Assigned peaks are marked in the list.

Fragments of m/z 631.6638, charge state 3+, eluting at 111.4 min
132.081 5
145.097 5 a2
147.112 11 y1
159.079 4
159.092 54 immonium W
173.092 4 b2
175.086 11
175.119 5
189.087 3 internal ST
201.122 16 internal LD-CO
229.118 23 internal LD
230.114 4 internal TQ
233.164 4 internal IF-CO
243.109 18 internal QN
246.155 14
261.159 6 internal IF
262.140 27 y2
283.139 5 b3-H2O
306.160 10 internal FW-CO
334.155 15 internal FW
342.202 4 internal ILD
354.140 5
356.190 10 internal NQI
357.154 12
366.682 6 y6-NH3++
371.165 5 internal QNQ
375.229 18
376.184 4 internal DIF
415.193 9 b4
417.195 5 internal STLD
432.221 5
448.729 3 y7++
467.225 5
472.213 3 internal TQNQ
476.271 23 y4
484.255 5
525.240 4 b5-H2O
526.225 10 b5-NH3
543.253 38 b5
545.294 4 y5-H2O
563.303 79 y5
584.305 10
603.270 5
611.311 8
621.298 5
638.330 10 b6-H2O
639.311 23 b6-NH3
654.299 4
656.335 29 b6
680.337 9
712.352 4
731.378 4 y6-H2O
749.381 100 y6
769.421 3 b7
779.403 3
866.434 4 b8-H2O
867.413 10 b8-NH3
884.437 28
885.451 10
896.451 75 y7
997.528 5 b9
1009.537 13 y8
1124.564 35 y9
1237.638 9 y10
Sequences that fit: {"ATQNQILDIFWSTLDK": "99%"}
Mods: none | Formula: C86H133N21O27 | Calculated mass: 1891.9680 Da | Precursor mass error: +0.8 ppm | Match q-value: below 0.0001 | Precursor neutral mass: 1891.970 Da | Order not shown by the fragments: A1-T2, Q3-N4, T13-L14

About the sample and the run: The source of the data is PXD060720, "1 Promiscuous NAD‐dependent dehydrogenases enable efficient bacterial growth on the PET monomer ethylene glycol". Species: Paracoccus denitrificans SD1. Recorded for this sample: material: cells. Digestion of the proteins employed trypsin. The mass spectrometer used was Orbitrap Exploris 480, with HCD as the fragmentation method.